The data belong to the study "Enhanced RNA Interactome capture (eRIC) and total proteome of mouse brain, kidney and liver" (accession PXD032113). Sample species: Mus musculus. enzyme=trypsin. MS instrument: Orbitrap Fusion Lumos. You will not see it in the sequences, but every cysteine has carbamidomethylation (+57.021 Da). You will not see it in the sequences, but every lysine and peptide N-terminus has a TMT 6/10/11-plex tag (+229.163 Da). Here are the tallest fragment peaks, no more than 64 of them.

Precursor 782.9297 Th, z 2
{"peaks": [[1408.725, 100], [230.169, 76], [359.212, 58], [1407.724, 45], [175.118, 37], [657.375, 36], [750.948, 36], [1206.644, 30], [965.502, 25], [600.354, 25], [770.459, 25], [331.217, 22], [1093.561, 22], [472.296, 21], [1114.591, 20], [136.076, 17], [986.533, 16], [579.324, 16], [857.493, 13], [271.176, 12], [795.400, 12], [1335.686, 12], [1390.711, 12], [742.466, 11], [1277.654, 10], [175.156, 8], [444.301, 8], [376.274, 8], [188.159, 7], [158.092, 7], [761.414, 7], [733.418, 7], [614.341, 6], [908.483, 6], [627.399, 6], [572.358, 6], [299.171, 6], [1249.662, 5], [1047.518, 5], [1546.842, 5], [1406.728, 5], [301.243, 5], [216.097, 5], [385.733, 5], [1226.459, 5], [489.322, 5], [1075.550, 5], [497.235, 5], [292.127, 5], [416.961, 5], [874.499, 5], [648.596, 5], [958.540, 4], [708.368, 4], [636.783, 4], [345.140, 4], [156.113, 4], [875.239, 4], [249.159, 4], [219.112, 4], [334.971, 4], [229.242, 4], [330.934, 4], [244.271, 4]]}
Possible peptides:
1) EIQGISEQYLR - 0.99
Modified residues: only the fixed ones | Chemical formula: C66[13C]4H114N17[15N]O22 | Precursor mass error: -0.7 ppm | Protein: 5'-3' exoribonuclease 1 (Xrn1, P97789) | Observed mass: 1563.845 Da | Residues the ladder does not order: none
Peak assignments: 230.17 -> whole tag; 359.21 -> b1; 175.12 -> y1; 657.38 -> b4; 1206.64 -> y10; 965.50 -> y8; 600.35 -> b3; 770.46 -> b5; 331.22 -> a1; 1093.56 -> y9; 472.30 -> b2; 1114.59 -> b8; 136.08 -> imm(Y); 986.53 -> b7; 579.32 -> y4; 857.49 -> b6; 271.18 -> y2-NH3; 795.40 -> y6; 742.47 -> a5; 1277.65 -> b9; 444.30 -> a2; 158.09 -> y1-NH3; 908.48 -> y7; 572.36 -> a3; 299.17 -> internal-IQG; 1249.66 -> a9; 1075.55 -> y9-H2O; 292.13 -> internal-QY; 958.54 -> a7; 708.37 -> y5; 345.14 -> internal-SEQ